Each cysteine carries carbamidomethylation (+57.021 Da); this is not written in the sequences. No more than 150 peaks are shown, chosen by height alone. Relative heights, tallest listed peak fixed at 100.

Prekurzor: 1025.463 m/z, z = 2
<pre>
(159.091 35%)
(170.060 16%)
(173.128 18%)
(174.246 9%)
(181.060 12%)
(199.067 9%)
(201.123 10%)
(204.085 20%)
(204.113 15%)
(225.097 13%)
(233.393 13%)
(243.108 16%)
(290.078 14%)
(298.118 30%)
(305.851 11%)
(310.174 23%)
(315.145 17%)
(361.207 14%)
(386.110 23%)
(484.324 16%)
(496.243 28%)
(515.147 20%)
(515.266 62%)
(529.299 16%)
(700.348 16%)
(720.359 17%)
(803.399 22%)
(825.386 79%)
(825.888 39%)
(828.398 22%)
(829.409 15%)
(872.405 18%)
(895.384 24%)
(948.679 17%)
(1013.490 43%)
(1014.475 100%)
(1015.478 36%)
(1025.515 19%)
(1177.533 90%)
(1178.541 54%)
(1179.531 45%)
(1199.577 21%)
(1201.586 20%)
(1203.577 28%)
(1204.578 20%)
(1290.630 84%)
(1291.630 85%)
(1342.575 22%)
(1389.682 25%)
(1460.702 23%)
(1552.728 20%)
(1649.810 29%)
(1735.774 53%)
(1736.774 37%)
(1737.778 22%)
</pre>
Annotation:
imm(W): 159.09
b(2)-NH3: 298.12
b(2): 315.15
y(4): 515.27
y(6): 700.35
y(7): 828.40
y(9): 1014.48
y(9) isotope: 1015.48
y(10): 1177.53
y(10) isotope: 1178.54
y(11): 1290.63
y(11) isotope: 1291.63
y(12): 1389.68
y(13): 1460.70
y(15): 1735.77
y(15) isotope: 1736.77
y(15) 2nd isotope: 1737.78
Proposed peptide: WQCDAVLYGEQGQPWGR
Assignment confidence: 0.99
Formula: C91H128N26O27S; Calculated monoisotopic mass: 2048.9163 Da; Explained intensity: 49%; From protein: Integrin alpha-M (ITGAM, P11215); Protein positions: 503-519; Neutral mass: 2048.911 Da; Order taken from the database: W1-Q2, C3-D4, G9-E10, G12-Q13, P14-R17

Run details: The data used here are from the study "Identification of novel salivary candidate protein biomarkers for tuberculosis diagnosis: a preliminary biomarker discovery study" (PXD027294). Biological source: Homo sapiens. Saliva from people presenting with symptoms suggestive of tuberculosis was profiled by label-free shotgun proteomics to find candidate diagnostic protein biomarkers. Eleven confirmed TB cases were age-matched with eleven patients with other respiratory diseases, and pooled TB and non-TB samples were also run. Experimental condition: material: saliva. The digest was prepared with trypsin. Instrument used: Q Exactive. Fragmentation used: HCD.